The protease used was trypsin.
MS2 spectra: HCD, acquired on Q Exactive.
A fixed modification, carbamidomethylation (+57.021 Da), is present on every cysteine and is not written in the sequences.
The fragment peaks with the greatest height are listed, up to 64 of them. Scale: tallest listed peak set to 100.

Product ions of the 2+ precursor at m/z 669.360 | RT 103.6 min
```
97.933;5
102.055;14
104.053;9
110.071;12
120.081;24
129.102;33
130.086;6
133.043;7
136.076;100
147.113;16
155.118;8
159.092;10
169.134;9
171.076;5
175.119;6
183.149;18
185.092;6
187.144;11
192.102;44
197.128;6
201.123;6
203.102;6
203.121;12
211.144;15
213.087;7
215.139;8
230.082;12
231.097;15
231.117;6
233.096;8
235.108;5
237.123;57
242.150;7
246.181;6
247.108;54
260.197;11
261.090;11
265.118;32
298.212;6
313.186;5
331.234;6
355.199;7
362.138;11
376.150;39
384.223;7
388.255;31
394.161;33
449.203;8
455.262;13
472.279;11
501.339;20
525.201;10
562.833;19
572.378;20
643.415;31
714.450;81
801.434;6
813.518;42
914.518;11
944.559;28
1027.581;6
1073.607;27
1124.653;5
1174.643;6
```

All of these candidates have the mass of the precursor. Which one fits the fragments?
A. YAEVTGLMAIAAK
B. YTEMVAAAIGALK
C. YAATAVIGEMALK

Best fit: B

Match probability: 0.99
Peak labels:
  136.076 imm(Y)
  714.450 y8
  237.123 a2
  247.108 b2-H2O
  813.518 y9
  376.150 b3-H2O
  394.161 b3
  129.102 y1-H2O
  265.118 b2
  388.255 y4
  643.415 y7
  944.559 y10
  1073.607 y11
  501.339 y5
  572.378 y6
  147.113 y1
  231.097 internal TE
  102.055 imm(E)
  203.121 internal MV-CO
  260.197 y2
  261.090 internal EM
  362.138 internal TEM
  525.201 b4
  104.053 imm(M)
  233.096 internal EM-CO
  213.087 internal TE-H2O
  242.150 internal VAA
  1174.643 y12
  130.086 y1-NH3
  331.234 y3
  203.102 internal TE-CO
  231.117 internal MV
  313.186 internal VAAA